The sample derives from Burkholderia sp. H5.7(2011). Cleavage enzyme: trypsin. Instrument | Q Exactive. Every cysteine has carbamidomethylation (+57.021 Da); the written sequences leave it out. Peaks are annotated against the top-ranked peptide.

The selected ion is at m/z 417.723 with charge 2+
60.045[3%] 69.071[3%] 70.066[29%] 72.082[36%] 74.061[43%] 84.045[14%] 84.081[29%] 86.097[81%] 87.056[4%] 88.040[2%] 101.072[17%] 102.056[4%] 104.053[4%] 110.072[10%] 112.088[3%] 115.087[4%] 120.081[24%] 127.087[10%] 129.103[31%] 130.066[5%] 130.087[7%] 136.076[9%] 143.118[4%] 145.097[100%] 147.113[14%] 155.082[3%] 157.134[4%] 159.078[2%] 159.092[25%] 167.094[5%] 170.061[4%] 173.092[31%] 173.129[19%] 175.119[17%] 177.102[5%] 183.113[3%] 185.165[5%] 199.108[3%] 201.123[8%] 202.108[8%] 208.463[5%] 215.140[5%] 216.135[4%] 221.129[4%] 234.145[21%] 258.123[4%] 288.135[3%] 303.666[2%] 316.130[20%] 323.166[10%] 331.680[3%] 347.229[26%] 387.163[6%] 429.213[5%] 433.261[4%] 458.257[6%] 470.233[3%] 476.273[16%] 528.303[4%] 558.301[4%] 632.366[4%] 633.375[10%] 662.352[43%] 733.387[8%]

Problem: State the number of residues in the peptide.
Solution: It has 7 residues.

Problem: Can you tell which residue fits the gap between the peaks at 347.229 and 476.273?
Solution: gap=129.044; residue=glutamate (E); residue mass=129.043

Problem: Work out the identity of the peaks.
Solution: 147.113 [y1 +K]; 234.145 [y2 +S]; 347.229 [y3 +L]; 476.273 [y4 +E]; 662.352 [y5 +W]; 331.680 [y5++]; 733.387 [y6 +A]; 173.092 [b2 +TA]; 129.103 [y1-H2O]; 130.087 [y1-NH3]; 216.135 [y2-H2O]; 458.257 [y4-H2O]; 323.166 [y5-NH3++]; 155.082 [b2-H2O]; 74.061 [a1]; 145.097 [a2]; 173.129 [LS-CO internal]; 183.113 [LS-H2O internal]; 201.123 [LS internal]; 258.123 [AW internal]; 288.135 [WE-CO internal]; 316.130 [WE internal]; 429.213 [WEL internal]; 60.045 [imm. S]; 84.045 [imm. E-H2O]; 84.081 [imm. K-NH3]; 86.097 [imm. L/I]; 102.056 [imm. E]; 159.092 [imm. W]

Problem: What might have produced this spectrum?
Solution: TAWELSK 99%